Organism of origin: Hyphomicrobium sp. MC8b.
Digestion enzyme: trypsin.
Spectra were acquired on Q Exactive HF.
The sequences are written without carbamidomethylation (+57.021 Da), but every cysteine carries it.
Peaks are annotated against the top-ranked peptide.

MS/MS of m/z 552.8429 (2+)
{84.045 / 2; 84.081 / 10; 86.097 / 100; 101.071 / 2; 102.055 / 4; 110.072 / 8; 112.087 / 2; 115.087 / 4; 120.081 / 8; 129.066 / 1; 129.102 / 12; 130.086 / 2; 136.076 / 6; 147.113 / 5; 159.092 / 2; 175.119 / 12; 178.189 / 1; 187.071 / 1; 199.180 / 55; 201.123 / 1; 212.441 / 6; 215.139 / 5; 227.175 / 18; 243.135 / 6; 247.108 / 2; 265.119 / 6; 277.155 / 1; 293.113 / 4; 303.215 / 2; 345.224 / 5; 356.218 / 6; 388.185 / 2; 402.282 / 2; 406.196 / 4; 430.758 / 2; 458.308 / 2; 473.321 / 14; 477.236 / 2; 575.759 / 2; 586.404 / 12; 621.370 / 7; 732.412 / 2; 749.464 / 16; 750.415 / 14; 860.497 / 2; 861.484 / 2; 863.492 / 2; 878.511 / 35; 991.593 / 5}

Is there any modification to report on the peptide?
No.

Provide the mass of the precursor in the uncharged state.
1103.671 Da [(m/z − 1.00728) × 2].

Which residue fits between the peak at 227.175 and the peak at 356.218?
The peaks are 129.043 apart, matching glutamate (E) with residue mass 129.043.

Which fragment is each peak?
{"imm E-H2O": 84.05, "imm K-NH3": 84.08, "imm L/I": 86.10, "imm E": 102.06, "imm R-NH3": 112.09, "y1-H2O": 129.10, "y1-NH3": 130.09, "imm Y": 136.08, "y1": 147.11, "a2": 199.18, "int. IE-CO": 215.14, "b2": 227.18, "int. IE": 243.14, "int. EY-CO": 265.12, "int. YL": 277.16, "int. EY": 293.11, "y2": 303.22, "b3": 356.22, "int. IEY-H2O": 388.19, "y3": 402.28, "int. IEY": 406.20, "y7-H2O²⁺": 430.76, "y4": 473.32, "int. EYLA": 477.24, "y5": 586.40, "y6": 749.46, "y7-H2O": 860.50, "y7-NH3": 861.48, "y7": 878.51, "y8": 991.59}

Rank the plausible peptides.
- IIEYLAVRK - 0.99

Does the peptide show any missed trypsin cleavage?
Yes: after R8 (1 in all).

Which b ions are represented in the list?
b2 and b3.

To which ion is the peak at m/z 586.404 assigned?
The peak at m/z 586.404 comes from y5, that is, the last 5 residues (LAVRK), charge 1+.